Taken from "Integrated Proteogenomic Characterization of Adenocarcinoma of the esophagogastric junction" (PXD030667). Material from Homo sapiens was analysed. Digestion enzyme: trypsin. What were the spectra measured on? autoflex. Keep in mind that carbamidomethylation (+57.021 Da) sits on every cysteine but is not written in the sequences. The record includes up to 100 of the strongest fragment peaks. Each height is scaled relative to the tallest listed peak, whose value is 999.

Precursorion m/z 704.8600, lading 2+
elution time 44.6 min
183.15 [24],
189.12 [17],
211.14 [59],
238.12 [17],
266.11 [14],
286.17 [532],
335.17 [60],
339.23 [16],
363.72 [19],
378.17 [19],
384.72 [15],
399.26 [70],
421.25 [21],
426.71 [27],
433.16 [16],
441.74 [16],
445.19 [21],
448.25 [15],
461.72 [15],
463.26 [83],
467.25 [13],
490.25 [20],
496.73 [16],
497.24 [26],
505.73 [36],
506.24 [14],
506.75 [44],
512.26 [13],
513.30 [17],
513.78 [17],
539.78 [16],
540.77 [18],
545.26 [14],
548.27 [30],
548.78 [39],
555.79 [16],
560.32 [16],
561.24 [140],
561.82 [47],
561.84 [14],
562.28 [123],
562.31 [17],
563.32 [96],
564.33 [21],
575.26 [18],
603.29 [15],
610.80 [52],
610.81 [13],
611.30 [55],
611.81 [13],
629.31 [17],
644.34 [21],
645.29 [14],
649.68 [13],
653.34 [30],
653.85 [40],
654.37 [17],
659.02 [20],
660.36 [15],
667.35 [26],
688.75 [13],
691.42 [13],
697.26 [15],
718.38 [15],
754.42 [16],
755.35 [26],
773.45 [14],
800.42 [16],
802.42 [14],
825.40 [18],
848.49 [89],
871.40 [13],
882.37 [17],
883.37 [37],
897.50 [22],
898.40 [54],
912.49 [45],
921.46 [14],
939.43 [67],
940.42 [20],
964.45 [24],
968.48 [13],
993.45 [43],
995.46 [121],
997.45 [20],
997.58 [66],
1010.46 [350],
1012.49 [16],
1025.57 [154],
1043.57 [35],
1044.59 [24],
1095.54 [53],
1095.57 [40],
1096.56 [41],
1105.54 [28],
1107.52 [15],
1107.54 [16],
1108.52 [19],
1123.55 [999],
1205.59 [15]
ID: KPPGT(+79.97)PPPSALPLG
Reliability: near certain
Could also be: none
Chemical formula: C62H102N15O20P | Calculated mass: 1407.7163 Da | Precursor mass error: -7.7 ppm | Share of listed intensity explained: 65% | Bonds covered: 8 of 13 | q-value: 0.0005 | Source protein: Golgi reassembly-stacking protein 1 (GORASP1, Q9BQQ3) | Precursor neutral mass: 1407.705 Da | Order not shown by the fragments: K1-T5
Matched peaks: y2 (189.12), y3 (286.17), y4 (399.26), y7 (654.37), y9 (848.49), b5 (561.24), b7 (755.35), b7++ (378.17), b8++ (426.71), b9 (939.43), b10 (1010.46), b10++ (505.73), b11 (1123.55), b11++ (562.28), b12++ (610.81), b13++ (667.35), b5-H3PO4 (463.26), b6-H3PO4 (560.32), b8-H3PO4 (754.42), b10-H3PO4 (912.49), b10-NH3 (993.45), b10-H2O++ (496.73), b11-H3PO4 (1025.57), b11-H2O (1105.54), b11-H3PO4++ (513.30), b12-H3PO4++ (561.82), internal-LP-CO (183.15), internal-LP (211.14), internal-PPPSAL (563.32)